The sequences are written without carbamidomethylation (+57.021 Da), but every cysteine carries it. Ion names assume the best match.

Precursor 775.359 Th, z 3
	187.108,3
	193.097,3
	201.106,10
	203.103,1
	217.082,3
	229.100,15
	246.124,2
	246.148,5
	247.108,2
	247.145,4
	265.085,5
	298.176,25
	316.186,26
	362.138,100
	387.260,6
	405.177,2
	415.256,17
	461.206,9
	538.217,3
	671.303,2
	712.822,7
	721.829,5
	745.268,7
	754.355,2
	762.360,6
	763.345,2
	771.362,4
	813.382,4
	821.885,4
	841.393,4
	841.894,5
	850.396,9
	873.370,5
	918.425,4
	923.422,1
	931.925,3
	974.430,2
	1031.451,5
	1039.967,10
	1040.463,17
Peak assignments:
* 1040.463 = b20^2+ isotope
* 1039.967 = b20^2+
* 850.396 = b17^2+
* 712.822 = b14-H2O^2+
* 745.268 = b6
* 762.360 = b15-H2O^2+
* 873.370 = b7
* 246.148 = y2
* 721.829 = b14^2+
* 1031.451 = b20-NH3^2+
* 841.894 = b17-NH3^2+
* 771.362 = b15^2+
* 813.382 = b16-NH3^2+
* 821.885 = b16^2+
* 841.393 = b17-H2O^2+
* 931.925 = b18^2+
* 671.303 = b13^2+
* 923.422 = b18-NH3^2+
Best match: DGQCHFKPGSVGATVTGYTDVQ - highly likely
Theoretical neutral mass: 2323.0539 Da
Protein: Cathepsin L (NEMVEDRAFT_v1g180651, A7RPY5)
Residues: 203-224
Precursor neutral mass: 2323.055 Da
Specificity: one end was not made by the enzyme
Order taken from the database: D1-F6, P8-A13, T19-D20, V21-Q22

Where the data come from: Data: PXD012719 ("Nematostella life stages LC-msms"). Material from Nematostella vectensis was analysed. Proteins were proteolysed with trypsin. Note that the data were acquired on Q Exactive with HCD fragmentation.